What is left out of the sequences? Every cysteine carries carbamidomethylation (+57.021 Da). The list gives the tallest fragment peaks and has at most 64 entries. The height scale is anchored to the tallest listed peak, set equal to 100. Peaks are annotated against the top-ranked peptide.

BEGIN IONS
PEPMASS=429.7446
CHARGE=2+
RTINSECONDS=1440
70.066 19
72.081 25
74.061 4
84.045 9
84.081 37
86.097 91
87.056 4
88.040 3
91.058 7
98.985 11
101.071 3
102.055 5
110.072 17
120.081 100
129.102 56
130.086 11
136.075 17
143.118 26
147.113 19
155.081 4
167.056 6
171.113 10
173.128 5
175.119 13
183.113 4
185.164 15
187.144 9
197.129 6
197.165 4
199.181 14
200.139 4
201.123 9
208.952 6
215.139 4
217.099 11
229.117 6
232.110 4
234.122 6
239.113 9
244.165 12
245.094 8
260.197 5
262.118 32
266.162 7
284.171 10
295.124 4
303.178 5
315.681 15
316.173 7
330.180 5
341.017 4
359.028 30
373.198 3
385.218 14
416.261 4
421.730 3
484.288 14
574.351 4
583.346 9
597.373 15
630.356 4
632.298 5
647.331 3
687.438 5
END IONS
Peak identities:
- immonium V, 72.081
- immonium T, 74.061
- immonium K-NH3, 84.081
- immonium L/I, 86.097
- immonium N, 87.056
- immonium H, 110.072
- immonium F, 120.081
- y1-H2O, 129.102
- y1-NH3, 130.086
- y1, 147.113
- int. VT-CO, 173.128
- int. VT-H2O, 183.113
- int. VT, 201.123
- a2, 234.122
- int. TH, 239.113
- b2-NH3, 245.094
- b2, 262.118
- y2-H2O, 266.162
- y2, 284.171
- y3, 385.218
- y4, 484.288
- y5, 597.373
Putative peptide: FNIVTHK
Assignment confidence: firm, 99%
Theoretical neutral mass: 857.4759 Da
Share of listed intensity explained: 59%
Bonds covered: 5 of 6
Protein's organism: Nasonia vitripennis
Measured neutral mass: 857.475 Da
Order taken from the database: F1-N2

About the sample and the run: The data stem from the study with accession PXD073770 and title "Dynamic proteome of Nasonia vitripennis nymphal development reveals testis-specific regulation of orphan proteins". Sample species: Nasonia vitripennis. The digestion used trypsin. Instrument used: Q Exactive HF.